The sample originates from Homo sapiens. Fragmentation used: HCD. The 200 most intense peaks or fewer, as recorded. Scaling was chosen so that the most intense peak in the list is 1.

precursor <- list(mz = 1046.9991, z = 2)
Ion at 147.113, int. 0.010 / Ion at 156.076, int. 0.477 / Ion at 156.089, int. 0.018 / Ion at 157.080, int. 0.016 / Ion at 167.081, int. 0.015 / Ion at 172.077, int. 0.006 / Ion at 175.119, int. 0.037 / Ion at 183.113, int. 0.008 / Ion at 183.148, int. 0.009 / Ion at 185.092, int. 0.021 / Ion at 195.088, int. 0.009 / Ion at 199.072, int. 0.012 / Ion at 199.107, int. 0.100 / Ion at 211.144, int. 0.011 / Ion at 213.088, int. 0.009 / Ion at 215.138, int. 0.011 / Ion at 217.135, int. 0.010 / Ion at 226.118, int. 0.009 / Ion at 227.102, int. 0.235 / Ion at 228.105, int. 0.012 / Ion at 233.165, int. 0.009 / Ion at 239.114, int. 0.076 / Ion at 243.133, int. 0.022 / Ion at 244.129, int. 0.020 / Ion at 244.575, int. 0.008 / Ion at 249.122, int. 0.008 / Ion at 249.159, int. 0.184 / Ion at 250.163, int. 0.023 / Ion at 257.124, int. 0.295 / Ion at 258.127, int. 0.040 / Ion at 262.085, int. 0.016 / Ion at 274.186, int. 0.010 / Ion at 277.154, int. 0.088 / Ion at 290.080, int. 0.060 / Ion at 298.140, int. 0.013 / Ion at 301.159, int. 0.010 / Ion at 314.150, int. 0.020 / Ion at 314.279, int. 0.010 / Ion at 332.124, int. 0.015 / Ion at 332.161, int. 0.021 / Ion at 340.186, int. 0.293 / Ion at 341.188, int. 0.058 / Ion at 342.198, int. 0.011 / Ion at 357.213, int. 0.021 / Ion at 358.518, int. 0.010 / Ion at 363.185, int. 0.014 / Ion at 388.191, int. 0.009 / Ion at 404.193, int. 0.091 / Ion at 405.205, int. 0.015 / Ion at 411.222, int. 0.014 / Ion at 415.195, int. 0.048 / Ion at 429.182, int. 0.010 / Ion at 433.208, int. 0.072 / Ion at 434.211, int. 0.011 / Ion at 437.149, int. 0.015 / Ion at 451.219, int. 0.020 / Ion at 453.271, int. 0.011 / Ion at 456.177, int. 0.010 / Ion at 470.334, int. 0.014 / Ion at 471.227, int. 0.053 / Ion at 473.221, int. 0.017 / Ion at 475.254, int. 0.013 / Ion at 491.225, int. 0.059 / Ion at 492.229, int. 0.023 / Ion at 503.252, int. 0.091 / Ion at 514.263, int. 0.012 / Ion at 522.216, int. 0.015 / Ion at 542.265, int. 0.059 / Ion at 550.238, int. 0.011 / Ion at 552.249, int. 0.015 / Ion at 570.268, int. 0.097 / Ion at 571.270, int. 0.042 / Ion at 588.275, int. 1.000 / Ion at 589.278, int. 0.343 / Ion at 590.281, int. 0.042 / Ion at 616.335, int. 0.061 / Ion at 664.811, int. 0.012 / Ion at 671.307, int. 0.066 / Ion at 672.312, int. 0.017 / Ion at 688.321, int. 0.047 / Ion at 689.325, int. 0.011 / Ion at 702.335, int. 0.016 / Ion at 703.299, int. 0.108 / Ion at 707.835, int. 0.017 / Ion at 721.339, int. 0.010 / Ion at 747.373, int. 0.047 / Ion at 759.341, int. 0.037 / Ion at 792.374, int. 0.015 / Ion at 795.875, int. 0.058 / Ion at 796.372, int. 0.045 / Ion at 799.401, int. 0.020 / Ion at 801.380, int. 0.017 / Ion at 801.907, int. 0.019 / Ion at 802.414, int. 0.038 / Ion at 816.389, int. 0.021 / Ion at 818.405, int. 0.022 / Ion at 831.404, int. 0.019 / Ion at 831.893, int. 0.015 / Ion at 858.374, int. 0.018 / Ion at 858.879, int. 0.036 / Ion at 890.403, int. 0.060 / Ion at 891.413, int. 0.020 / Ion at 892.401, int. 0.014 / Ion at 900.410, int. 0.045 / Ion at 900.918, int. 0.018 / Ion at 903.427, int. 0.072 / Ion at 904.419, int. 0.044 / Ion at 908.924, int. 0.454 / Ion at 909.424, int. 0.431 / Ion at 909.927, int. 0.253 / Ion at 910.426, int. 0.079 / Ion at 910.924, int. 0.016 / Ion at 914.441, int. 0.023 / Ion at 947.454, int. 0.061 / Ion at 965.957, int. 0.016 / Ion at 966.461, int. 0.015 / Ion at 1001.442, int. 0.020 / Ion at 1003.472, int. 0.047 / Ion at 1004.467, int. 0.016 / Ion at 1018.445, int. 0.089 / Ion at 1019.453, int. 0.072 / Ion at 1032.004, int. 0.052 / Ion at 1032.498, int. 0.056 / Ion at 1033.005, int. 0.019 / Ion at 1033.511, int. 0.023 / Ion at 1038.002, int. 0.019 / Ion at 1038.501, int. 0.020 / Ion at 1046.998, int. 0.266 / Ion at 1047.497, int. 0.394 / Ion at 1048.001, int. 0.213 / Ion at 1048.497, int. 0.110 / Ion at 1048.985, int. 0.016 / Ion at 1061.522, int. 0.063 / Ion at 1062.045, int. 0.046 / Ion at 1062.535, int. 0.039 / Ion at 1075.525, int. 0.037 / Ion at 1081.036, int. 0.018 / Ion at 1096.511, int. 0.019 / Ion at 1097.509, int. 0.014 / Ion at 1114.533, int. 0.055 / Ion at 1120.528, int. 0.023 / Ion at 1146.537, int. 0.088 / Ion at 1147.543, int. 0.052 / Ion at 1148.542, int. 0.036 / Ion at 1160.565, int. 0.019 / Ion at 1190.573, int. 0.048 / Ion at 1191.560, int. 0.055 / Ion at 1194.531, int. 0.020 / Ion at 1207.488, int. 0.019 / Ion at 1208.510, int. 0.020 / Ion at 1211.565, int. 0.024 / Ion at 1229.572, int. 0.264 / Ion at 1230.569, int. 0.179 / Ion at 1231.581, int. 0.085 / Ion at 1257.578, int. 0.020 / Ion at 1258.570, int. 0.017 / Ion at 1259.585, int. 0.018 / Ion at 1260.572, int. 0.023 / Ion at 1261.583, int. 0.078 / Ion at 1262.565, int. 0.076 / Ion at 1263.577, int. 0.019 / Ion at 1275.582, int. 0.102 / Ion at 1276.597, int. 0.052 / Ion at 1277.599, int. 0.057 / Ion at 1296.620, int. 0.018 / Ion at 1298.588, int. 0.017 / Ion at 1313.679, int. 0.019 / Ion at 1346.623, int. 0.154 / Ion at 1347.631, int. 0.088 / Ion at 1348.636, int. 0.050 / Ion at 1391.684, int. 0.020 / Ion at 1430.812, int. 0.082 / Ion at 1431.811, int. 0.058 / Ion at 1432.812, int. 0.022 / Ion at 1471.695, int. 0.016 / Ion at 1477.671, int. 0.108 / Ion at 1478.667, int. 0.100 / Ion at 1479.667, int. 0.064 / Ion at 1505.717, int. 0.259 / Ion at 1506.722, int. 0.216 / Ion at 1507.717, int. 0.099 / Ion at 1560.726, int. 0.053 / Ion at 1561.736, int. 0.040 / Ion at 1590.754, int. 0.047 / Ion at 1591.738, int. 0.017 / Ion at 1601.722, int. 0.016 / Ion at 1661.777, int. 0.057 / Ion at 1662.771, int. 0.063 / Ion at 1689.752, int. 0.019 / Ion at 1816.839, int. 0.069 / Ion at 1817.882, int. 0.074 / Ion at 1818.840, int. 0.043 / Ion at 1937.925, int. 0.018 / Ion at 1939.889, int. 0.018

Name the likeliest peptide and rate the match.
YLPELMAEKDSLDPSFTH, firm

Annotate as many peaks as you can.
588.275 y5, 156.076 y1, 908.924 y16 2+, 909.424 y16 2+ iso1, 1047.497 p 2+ iso1, 589.278 y5 iso1, 257.124 y2, 340.186 internal LPE, 1046.998 p 2+, 1505.717 b13, 909.927 y16 2+ iso2, 227.102 internal PE, 1506.722 b13 iso1, 1048.001 p 2+ iso2, 249.159 a2, 1346.623 y12, 1048.497 p 2+ iso3, 703.299 y6, 1477.671 y13, 1275.582 y11, 1478.667 y13 iso1, 199.107 internal PE-CO, 1507.717 b13 iso2, 570.268 y5-H2O, 404.193 y3, 503.252 b4, 1018.445 y9, 1347.631 y12 iso1, 277.154 b2, 1146.537 y10, 910.426 y16 2+ iso3, 239.114 y2-H2O, 903.427 y8, 1019.453 y9 iso1, 433.208 internal PSFT, 1816.839 y16, 671.307 internal PELMAE, 1479.667 y13 iso2, 947.454 b8, 616.335 b5, 491.225 y4, 542.265 internal PELMA, 341.188 internal LPE iso1, 795.875 y14 2+, 1277.599 b11, 471.227 internal PELM, 1147.543 y10 iso1, 1276.597 y11 iso1, 1348.636 y12 iso2, 1190.573 b10, 1590.754 y14, 747.373 b6, 900.410 y16-NH3 2+, 796.372 y14 2+ iso1, 1818.840 b16-H2O, 571.270 y5-H2O iso1, 590.281 y5 iso2, 258.127 y2 iso1, 1148.542 y10 iso2, 1260.572 b11-NH3, 492.229 y4 iso1, 250.163 a2 iso1, 818.405 b7, 243.133 internal EL, 185.092 internal PS, 332.161 internal PSF, 816.389 y7, 244.129 internal KD, 1038.501 p-H2O 2+ iso1, 1257.578 y11-H2O, 314.150 internal PSF-H2O, 1038.002 p-H2O 2+, 1259.585 b11-H2O, 900.918 y16-NH3 2+ iso1, 1937.925 b17, 672.312 internal PELMAE iso1, 157.080 y1 iso1, 167.081 internal PS-H2O, 332.124 internal MAE, 475.254 a4, 228.105 internal PE iso1, 664.811 y12-H2O 2+, 434.211 internal PSFT iso1, 211.144 internal LP, 215.138 internal EL-CO, 453.271 internal LPEL, 183.148 internal LP-CO, 213.088 internal DP, 249.122 internal FT

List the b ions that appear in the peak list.
b2, b4, b5, b6, b7, b8, b10, b11, b13 and b17.

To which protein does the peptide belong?
KH domain-containing, RNA-binding, signal transduction-associated protein 1 (KHDRBS1, Q07666), residues 103 to 120; the same sequence is also encoded elsewhere (other genes: 1).

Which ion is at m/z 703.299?
mz=703.299; ion=y6; description=the last 6 residues (DPSFTH), charge 1+